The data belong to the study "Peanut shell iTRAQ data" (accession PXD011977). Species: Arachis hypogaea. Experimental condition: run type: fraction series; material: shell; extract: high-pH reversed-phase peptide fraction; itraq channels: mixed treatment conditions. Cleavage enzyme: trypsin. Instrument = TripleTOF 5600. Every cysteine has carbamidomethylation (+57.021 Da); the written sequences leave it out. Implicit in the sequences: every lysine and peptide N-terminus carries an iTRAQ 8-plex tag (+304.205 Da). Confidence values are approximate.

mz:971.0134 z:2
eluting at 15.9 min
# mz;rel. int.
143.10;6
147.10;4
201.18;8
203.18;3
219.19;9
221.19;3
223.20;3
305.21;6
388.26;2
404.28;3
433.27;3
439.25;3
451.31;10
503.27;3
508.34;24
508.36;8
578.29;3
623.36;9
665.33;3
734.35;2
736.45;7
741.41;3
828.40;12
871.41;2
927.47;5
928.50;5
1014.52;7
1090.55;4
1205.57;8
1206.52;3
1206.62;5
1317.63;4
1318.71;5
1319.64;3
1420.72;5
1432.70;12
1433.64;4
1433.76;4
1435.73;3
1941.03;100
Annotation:
ion	m/z
y1	451.31
y2	508.34
y3	623.36
y4	736.45
y6	1014.52
y10	1420.72
b5	828.40
b6	927.47
b7	1090.55
b8	1205.57
b2-H2O	503.27
Likeliest peptide: SEGSYVYDIN[Deamidated]GK, high, 99%
PTMs: deamidation on N10
Theoretical neutral mass: 1939.9988 Da
Intensity explained: 30%
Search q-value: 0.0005